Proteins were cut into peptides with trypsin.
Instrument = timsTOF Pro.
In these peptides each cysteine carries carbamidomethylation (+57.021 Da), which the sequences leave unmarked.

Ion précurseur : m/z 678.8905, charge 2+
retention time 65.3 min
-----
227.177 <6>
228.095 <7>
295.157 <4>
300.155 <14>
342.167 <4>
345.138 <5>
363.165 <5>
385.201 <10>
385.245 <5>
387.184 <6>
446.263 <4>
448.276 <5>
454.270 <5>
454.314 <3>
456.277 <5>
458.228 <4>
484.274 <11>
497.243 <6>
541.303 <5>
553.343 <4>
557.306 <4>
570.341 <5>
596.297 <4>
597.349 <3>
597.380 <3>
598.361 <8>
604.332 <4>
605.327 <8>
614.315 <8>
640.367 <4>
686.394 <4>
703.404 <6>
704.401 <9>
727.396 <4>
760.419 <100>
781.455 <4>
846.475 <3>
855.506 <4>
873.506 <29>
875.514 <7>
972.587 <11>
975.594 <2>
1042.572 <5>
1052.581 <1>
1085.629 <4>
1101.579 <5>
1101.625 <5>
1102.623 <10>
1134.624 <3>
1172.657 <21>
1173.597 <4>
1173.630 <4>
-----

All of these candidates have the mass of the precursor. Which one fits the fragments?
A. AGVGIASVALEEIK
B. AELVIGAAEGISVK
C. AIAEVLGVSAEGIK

AIAEVLGVSAEGIK, choice C. b and y ions matched to peaks: 0 for A, 1 for B and 11 for C.

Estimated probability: 0.99
Fragment assignments: {"760.42": "y(8)", "873.51": "y(9)", "1172.66": "y(12)", "300.16": "int AEV", "484.27": "b(5)", "972.59": "y(10)", "385.20": "b(4)", "703.40": "y(7)", "1101.63": "y(11)", "446.26": "y(4)", "604.33": "y(6)", "855.51": "y(9)-H2O", "597.35": "b(6)"}